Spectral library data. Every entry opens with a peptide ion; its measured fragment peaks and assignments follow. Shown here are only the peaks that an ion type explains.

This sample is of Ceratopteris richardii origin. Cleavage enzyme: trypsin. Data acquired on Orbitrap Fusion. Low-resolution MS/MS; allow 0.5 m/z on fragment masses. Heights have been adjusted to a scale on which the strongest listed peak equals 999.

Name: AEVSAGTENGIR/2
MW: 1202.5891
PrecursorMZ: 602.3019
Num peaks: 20
201.07 41 b2+
300.06 47 b3+
345.09 41 y3+
387.10 82 b4+
440.03 86 b5-H2O+
459.13 83 y4+
502.21 221 y10++
588.16 91 y5+
593.36 999 prec-H2O++
689.21 180 y6+
727.18 43 b8-H2O+
729.15 87 y7-NH3+
730.01 50 y7-NH3+ isotope
746.17 357 y7+
747.25 127 y7+ isotope
817.17 132 y8+
904.24 305 y9+
905.23 195 y9+ isotope
1003.40 84 y10+
1004.36 45 y10+ isotope
Assignment confidence: very strong

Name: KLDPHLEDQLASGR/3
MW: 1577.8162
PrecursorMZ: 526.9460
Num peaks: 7
357.13 228 b3+
390.24 89 y4+
503.28 24 y5+
611.90 999 y11++
676.33 99 a6+
875.30 47 y8+
948.30 27 b8+
Assignment confidence: very strong

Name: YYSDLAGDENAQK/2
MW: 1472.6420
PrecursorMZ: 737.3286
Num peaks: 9
624.30 791 b5-H2O+
713.40 837 b6+
761.23 999 y7+
762.28 299 y7+ isotope
832.35 676 y8+
1060.37 416 y10+
1129.52 250 y11-H2O+
1147.54 966 y11+
1148.48 280 y11+ isotope
Assignment confidence: very strong

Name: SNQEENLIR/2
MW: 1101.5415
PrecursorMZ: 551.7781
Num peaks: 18
288.06 434 y2+
330.04 144 b3+
451.24 999 y7++
458.93 335 b4+
515.09 576 y4+
587.95 129 b5+
644.20 596 y5+
645.24 262 y5+ isotope
773.16 776 y6+
774.16 444 y6+ isotope
798.07 310 b7-NH3+
815.09 353 b7+
816.16 110 b7+ isotope
901.19 577 y7+
902.21 328 y7+ isotope
911.26 318 b8-NH3+
928.21 248 b8+
929.15 153 b8+ isotope
Assignment confidence: very strong

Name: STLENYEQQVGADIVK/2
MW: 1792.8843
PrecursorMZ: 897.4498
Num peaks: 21
474.31 302 y4+
602.28 999 y6+
690.16 216 b6-H2O+
701.52 517 y7+
708.34 264 b6+
803.74 359 y14++
812.46 241 y8-NH3+
829.54 515 y8+
837.31 313 b7+
888.32 251 prec-H2O++
947.39 249 b8-H2O+
1069.40 160 y10-NH3+
1086.45 430 y10+
1087.58 287 y10+ isotope
1093.50 270 b9+
1192.63 530 b10+
1249.51 524 y11+ or b11+
1363.62 827 y12+
1364.68 194 y12+ isotope
1435.44 341 b13+
1647.57 348 b15+
Assignment confidence: very strong

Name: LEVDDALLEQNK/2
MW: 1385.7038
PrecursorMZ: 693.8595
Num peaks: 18
243.16 381 b2+
518.27 398 y4+
554.21 101 b5-H2O+
572.63 338 y10++
631.32 450 y5+
632.20 127 y5+ isotope
637.55 88 y11++
643.36 134 b6+
684.63 561 prec-H2O++
744.30 234 y6+
745.30 86 y6+ isotope
756.37 404 b7+
757.43 146 b7+ isotope
869.43 392 b8+
870.49 152 b8+ isotope
998.48 187 b9+
1144.59 999 y10+
1145.52 180 y10+ isotope
Assignment confidence: very strong